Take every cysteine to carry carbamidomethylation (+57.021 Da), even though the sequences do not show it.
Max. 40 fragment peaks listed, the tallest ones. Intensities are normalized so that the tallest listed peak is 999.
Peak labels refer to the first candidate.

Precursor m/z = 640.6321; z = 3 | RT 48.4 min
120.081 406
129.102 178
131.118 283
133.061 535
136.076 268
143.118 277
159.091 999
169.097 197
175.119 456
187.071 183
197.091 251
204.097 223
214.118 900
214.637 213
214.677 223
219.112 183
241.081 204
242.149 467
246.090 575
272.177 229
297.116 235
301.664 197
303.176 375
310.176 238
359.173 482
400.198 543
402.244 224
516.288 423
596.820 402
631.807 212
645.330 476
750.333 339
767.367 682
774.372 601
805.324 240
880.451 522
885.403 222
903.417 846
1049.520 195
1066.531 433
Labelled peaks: y1 (175.119) | b2 (246.090) | y2 (303.176) | b3 (359.173) | y3 (402.244) | y4 (516.288) | y5 (645.330) | y6 (774.372) | y7-H2O (885.403) | y7 (903.417)
Top hit: MNLVEEMGIEEENVQR (near certain, 99%)
Matched intensity: 31%
Bonds covered: 9 of 15
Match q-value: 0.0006
Protein: Probasin (Pbsn, O08976)

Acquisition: Species of origin: Mus musculus. Sample details: material: prostate tissue small extracellular vesicles; extract: ultracentrifugation with iodixanol density cushion. enzyme=trypsin. Instrument: Q Exactive HF; fragmentation: HCD.